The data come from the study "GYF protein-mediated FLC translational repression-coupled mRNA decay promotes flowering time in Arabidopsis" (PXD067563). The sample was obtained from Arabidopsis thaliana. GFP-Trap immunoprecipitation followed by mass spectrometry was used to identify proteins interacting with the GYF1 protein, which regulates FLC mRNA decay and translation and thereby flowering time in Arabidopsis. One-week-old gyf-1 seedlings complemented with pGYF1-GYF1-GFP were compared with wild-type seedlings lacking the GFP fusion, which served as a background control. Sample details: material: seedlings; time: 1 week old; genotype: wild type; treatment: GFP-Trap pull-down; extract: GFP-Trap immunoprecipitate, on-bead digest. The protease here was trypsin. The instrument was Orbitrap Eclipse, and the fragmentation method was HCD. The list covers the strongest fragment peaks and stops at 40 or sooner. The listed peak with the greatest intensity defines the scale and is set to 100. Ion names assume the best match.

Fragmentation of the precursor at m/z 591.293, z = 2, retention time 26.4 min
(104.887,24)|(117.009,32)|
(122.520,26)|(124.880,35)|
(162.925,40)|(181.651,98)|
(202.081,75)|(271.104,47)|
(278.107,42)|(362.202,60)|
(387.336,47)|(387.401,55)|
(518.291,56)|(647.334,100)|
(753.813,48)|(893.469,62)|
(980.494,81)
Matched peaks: y3 362.202, y5 518.291, y6 647.334, y8 893.469, y9 980.494, b2 202.081, b3-H2O 271.104
Peptide matches:
* SNSFVEGVSQK [99%]
Elemental formula: C50H80N14O19
Explained intensity: 52%
Backbone bonds with an ion: 5 of 10
Neutral mass: 1180.571 Da
Residues the ladder does not order: S1-N2, F4-V5, G7-V8, S9-K11